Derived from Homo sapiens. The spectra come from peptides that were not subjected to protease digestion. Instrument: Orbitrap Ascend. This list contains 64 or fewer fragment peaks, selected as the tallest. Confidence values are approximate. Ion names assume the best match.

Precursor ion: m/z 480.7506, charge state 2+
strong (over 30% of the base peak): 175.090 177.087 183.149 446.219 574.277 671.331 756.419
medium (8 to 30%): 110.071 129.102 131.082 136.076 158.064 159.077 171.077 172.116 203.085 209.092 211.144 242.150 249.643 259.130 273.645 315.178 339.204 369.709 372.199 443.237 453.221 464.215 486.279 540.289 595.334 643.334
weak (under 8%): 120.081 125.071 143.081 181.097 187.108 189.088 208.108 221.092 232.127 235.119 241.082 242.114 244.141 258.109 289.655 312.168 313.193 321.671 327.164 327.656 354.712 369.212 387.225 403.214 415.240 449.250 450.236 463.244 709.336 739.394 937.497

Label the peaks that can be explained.
* 159.077 = y(2)-H2O
* 175.090 = a(2)
* 177.087 = y(2)
* 203.085 = b(2)
* 315.178 = ASR internal
* 327.164 = b(6)-H2O++
* 327.656 = b(6)-NH3++
* 339.204 = QPI internal
* 369.212 = y(4)-H2O
* 372.199 = SRQ internal
* 387.225 = y(4)
* 443.237 = ASRQ internal
* 446.219 = b(4)
* 574.277 = b(5)
* 643.334 = a(6)
* 671.331 = b(6)

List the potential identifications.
{"MASRQPISA": "95%"}

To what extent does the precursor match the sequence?
Compared with the calculated m/z (480.7502), the error amounts to +0.8 ppm.

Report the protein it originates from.
Glucocorticoid-induced transcript 1 protein (GLCCI1, Q86VQ1), residues 432 to 440.